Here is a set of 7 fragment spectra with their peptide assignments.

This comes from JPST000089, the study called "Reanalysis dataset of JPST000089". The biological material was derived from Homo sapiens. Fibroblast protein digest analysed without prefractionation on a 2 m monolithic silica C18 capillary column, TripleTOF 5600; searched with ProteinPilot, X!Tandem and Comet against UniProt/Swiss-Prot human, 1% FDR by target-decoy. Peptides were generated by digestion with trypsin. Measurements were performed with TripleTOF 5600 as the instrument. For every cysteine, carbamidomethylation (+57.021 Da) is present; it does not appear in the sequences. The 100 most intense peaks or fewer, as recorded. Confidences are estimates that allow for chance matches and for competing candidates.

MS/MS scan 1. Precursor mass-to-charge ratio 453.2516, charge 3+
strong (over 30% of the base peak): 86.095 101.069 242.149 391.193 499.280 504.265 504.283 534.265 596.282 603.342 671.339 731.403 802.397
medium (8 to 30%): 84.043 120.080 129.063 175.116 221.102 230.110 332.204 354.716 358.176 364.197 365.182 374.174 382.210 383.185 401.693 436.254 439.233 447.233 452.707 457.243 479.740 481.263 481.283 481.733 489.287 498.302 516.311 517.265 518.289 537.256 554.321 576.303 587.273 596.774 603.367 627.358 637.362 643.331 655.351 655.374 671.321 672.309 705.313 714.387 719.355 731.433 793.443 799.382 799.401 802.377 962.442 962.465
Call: QLGTVQQVISER
Assignment confidence: 0.99
Next best: none
Interpreted peaks:
y1+: 175.116
y3+: 391.193
y4+: 504.283
y5+: 603.342
y6+: 731.403
b2+: 242.149
b5+: 499.280
b6+: 627.358
y3-NH3+: 374.174
y6-NH3+: 714.387
b4-H2O+: 382.210
b4-NH3+: 383.185
b5-H2O+: 481.283
a1+: 101.069
int TVQQ: 457.243
immonium E-H2O: 84.043
immonium L/I: 86.095

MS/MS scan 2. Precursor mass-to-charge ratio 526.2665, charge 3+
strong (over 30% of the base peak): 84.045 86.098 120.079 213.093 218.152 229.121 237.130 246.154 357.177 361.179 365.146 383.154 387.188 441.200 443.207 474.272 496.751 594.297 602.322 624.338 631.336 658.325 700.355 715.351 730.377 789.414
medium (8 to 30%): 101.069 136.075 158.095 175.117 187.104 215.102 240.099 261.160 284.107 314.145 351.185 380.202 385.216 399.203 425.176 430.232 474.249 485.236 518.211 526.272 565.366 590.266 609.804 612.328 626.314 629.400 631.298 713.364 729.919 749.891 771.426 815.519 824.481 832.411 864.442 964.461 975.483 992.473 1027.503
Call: WPFSLSEQQLDAR
Assignment confidence: 0.99
Next best: none
Interpreted peaks:
y1+: 175.117
y2+: 246.154
y3+: 361.179
y5+: 602.322
y6+: 730.377
y1-NH3+: 158.095
y4-NH3++: 229.121
y6-NH3++: 357.177
immonium E-H2O: 84.045
immonium L/I: 86.098
immonium Q: 101.069
immonium F: 120.079

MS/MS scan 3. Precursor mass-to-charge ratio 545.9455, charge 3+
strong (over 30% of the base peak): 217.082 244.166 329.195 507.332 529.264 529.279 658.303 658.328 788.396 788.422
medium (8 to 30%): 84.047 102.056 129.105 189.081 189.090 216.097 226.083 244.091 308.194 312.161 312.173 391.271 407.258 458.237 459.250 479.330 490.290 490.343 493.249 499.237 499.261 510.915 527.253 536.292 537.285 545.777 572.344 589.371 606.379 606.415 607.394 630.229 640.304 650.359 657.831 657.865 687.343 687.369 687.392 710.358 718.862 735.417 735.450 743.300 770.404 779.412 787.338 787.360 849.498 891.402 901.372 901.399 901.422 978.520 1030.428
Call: KAPPLVENEEAEPGR
Assignment confidence: 0.99
Next best: none
Interpreted peaks:
y3+: 329.195
y4+: 458.237
y5+: 529.279
y6+: 658.303
y7+: 787.360
y8+: 901.399
y9+: 1030.428
y13++: 718.862
b5+: 507.332
b7+: 735.450
b8+: 849.498
b9+: 978.520
y3-NH3+: 312.161
y6-H2O+: 640.304
y13-NH3++: 710.358
b6-NH3+: 589.371
immonium E: 102.056

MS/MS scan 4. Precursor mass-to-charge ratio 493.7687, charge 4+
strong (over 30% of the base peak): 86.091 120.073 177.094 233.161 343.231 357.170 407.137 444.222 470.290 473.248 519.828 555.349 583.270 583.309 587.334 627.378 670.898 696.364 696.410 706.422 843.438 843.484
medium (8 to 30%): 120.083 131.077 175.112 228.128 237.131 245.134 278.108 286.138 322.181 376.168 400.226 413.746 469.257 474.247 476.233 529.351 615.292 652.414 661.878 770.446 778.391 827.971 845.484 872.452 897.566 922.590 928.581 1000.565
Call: GFLDQASGSAVLLLRPGDR
Assignment confidence: 0.90
Next best: none
Interpreted peaks:
y4+: 444.222
y7++: 413.746
y8++: 470.290
y9++: 519.828
y10++: 555.349
y12++: 627.378
y13++: 670.898
y14++: 706.422
y15++: 770.446
y5-NH3+: 583.309
y13-H2O++: 661.878
b6-NH3+: 615.292
immonium F: 120.083

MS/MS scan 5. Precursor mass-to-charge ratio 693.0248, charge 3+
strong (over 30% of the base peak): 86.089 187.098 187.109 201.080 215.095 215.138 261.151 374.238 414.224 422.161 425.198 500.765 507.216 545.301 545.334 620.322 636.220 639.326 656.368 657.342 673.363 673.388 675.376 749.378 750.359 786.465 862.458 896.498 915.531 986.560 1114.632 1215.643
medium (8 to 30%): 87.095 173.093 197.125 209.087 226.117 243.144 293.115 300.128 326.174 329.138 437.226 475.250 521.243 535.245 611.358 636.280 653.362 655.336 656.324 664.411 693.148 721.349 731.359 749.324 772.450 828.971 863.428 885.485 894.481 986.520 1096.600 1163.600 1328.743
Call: DVYEELLTQAEIQGNINK
Assignment confidence: 0.90
Next best: none
Interpreted peaks:
y2+: 261.151
y3+: 374.238
y5+: 545.301
y6+: 673.363
y9+: 986.520
y11+: 1215.643
y12+: 1328.743
b4+: 507.216
b6+: 749.324
y2-H2O+: 243.144
y6-NH3+: 656.324
a2+: 187.109
int QGN: 300.128

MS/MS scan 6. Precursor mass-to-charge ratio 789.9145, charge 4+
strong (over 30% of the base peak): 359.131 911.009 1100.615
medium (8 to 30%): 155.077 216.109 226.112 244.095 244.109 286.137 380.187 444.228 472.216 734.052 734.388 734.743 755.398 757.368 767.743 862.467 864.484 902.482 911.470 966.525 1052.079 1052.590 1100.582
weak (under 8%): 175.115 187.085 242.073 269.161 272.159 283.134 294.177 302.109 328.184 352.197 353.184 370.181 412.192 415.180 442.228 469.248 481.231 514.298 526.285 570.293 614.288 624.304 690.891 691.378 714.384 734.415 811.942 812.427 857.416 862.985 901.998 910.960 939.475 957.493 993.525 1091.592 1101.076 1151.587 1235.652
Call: GWDLVDAVTPGPQPTLEQLEEGGPRPLER
Assignment confidence: 0.90
Next best: none
Interpreted peaks:
y4+: 514.298
y10++: 570.293
y13++: 755.398
y14++: 811.942
y15++: 862.467
y20++: 1100.582
y20+++: 734.052
y21+++: 767.743
b2+: 244.109
b3+: 359.131
b4+: 472.216
b7+: 757.368
y8-NH3+: 864.484
y9-NH3+: 993.525
y11-NH3+: 1235.652
y16-NH3++: 902.482
y20-H2O++: 1091.592
b9-H2O+: 939.475
a2+: 216.109
a4+: 444.228
int EGG: 244.095
int TPGP: 353.184
y20+++ isotope: 734.388
y20++ isotope: 1101.076

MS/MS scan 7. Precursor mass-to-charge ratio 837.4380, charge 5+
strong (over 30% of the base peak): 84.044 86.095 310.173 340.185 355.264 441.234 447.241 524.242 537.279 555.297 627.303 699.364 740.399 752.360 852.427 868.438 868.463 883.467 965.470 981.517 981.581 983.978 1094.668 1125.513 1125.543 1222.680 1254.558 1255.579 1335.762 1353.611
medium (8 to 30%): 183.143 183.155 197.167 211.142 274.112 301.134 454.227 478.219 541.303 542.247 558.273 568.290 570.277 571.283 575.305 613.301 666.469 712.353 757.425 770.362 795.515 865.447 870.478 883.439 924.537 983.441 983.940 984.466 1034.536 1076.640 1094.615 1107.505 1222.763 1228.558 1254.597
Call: KIIPTLEEGLQLPSPTATSQLPLESDAVECLNYQHYK
Assignment confidence: 0.90
Next best: none
Interpreted peaks:
y2+: 310.173
y3+: 447.241
y4+: 575.305
y7+: 965.470
y8+: 1125.513
y9+: 1254.558
y10+: 1353.611
y12++: 770.362
y16++: 983.441
b3+: 355.264
b8+: 924.537
b9+: 981.581
b11+: 1222.680
b12+: 1335.762
y4-NH3+: 558.273
b10-H2O+: 1076.640
int PLE: 340.185
int PTLE: 441.234
int PSPTA: 454.227
int PLESD: 542.247
int PTLEE: 570.277
immonium E-H2O: 84.044
immonium L/I: 86.095
y16++ isotope: 983.940